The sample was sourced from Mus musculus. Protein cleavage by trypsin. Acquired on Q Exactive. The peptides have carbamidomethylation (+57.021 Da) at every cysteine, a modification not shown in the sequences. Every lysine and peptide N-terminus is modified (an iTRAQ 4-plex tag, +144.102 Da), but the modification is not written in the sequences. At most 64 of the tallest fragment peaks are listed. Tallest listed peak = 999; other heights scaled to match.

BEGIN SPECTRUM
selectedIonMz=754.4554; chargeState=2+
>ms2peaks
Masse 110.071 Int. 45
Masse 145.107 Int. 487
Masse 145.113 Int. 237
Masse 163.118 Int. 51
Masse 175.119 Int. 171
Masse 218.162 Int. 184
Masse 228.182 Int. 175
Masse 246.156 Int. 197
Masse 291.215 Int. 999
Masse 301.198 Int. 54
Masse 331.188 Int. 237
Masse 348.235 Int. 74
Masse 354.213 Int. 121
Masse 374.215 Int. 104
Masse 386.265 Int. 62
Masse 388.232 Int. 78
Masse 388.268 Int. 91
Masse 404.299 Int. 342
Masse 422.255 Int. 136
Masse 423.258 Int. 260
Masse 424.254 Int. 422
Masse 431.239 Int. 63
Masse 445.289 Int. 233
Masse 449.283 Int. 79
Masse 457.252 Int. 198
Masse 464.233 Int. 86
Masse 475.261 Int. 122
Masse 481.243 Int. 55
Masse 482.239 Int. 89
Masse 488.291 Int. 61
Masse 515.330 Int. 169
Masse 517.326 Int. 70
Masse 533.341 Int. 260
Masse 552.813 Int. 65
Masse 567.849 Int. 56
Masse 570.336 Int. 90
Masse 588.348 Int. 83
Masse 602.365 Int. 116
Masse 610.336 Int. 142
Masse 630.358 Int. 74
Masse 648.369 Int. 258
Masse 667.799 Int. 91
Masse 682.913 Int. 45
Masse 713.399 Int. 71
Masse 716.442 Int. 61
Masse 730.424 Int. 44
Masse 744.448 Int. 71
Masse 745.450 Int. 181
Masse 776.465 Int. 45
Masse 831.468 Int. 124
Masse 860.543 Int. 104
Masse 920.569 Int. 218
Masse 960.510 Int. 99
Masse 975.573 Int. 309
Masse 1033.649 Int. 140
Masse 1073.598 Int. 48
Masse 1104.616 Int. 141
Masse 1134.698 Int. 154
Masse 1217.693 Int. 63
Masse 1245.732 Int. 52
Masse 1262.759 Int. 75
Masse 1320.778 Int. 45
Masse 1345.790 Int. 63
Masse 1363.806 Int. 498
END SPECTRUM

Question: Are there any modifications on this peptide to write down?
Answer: No reportable modification.

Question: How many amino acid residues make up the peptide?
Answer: A total of 9 residues.

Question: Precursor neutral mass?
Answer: A neutral mass of 1506.896 Da follows from (m/z − 1.00728) × 2.

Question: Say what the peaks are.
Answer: [(291.215, "y1"), (404.299, "y2"), (533.341, "y3"), (648.369, "y4"), (920.569, "y5"), (1033.649, "y6"), (517.326, "y6(2+)"), (1134.698, "y7"), (567.849, "y7(2+)"), (1262.759, "y8"), (246.156, "b1"), (374.215, "b2"), (475.261, "b3"), (588.348, "b4"), (860.543, "b5"), (975.573, "b6"), (488.291, "b6(2+)"), (1104.616, "b7"), (552.813, "b7(2+)"), (1217.693, "b8"), (515.330, "y3-18"), (630.358, "y4-18"), (1245.732, "y8-17"), (457.252, "b3-18"), (570.336, "b4-18"), (218.162, "a1"), (745.450, "parent-18(2+)"), (388.232, "internal KD"), (602.365, "internal TLKD")]

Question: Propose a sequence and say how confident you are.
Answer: TQTLKDELK - 99%